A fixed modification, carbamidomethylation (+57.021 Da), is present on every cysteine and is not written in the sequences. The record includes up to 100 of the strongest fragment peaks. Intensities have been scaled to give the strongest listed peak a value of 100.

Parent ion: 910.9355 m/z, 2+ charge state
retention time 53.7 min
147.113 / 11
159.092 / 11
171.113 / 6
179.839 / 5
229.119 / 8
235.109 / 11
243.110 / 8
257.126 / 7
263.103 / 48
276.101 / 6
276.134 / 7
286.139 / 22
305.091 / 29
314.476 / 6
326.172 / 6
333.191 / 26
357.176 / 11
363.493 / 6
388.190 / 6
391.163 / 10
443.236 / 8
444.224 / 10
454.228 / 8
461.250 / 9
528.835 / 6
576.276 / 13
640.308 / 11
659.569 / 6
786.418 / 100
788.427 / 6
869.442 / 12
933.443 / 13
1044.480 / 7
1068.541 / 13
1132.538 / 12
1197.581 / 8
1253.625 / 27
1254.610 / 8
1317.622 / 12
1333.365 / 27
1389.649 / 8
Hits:
1. FDLGAGGAAQM(ox)PLDQWK, probability 99%
PTMs: oxidation on M11 | Species: Sordaria macrospora
Assignments: {"147.113": "y1", "333.191": "y2", "461.250": "y3", "576.276": "y4", "786.418": "y6", "933.443": "y7", "1132.538": "y9", "1317.622": "y12", "263.103": "b2", "443.236": "y3-H2O", "444.224": "y3-NH3", "1044.480": "y8-NH3", "1068.541": "y9-CH4SO", "1253.625": "y12-CH4SO", "235.109": "a2", "171.113": "LG internal", "229.119": "DL internal", "243.110": "GAGG internal", "257.126": "AGGA internal", "276.101": "QM(ox) internal", "286.139": "DLG internal", "326.172": "PLD internal", "357.176": "LDQ internal", "454.228": "PLDQ internal", "640.308": "PLDQW internal", "159.092": "W immonium"}

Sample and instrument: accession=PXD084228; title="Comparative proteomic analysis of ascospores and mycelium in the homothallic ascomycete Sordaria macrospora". Taxon: Sordaria macrospora. The sample: genotype: wild type; medium: SWG medium. Enzyme used for proteolysis: trypsin. MS2 spectra: HCD, acquired on Q Exactive HF.